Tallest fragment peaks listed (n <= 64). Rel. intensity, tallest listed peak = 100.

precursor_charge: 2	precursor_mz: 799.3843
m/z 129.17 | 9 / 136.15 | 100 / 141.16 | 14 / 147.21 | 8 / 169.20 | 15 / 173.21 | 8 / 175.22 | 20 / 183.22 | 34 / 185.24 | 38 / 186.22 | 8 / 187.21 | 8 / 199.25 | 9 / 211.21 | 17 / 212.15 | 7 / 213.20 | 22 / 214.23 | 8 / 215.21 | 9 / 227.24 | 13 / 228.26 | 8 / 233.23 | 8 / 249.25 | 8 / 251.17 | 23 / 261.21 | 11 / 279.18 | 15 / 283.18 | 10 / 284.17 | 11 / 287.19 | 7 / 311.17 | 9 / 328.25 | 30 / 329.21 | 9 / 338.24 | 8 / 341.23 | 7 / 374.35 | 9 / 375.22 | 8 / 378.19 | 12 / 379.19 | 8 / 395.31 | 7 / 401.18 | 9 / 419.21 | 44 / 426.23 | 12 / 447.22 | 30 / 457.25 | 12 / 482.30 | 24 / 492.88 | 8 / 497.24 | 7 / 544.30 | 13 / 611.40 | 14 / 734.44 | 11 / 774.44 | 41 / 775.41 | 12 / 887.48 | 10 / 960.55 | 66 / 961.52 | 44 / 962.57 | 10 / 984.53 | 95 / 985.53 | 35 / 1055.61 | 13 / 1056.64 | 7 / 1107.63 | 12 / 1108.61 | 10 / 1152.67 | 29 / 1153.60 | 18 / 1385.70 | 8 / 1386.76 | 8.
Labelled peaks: 136.15 Imm-Y; 175.22 y1; 185.24 a2; 213.20 b2; 328.25 b3; 457.25 y4; 734.44 y6; 960.55 y8; 961.52 y8 isotope; 1107.63 y9; 1108.61 y9 isotope; 1385.70 y11; 1386.76 y11 isotope
Hits:
* LVDYFPEYNGPQR, near certain
PTMs: none
Formula: C74H104N18O22
Calculated monoisotopic mass: 1596.7573 Da
Explained intensity: 33%
Bonds covered: 7 of 12
From protein: Guanine nucleotide-binding protein subunit alpha (LOC550818, A0A7M7ILG7)
Protein positions: 325-337
Measured neutral mass: 1596.754 Da
Termini: one end was not made by the enzyme
Order not fixed by the main ion series: L1-V2, P6-E7, Y8-N9, G10-Q12

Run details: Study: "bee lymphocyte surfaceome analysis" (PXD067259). The biological source of the sample is Apis mellifera. Recorded for this sample: material: hemocytes; extract: cell-surface tryptic shaving peptides. The enzyme used for digestion was trypsin. Spectra were recorded on Orbitrap Exploris 240 using HCD fragmentation. Expect fragment mass errors of up to 0.5 m/z.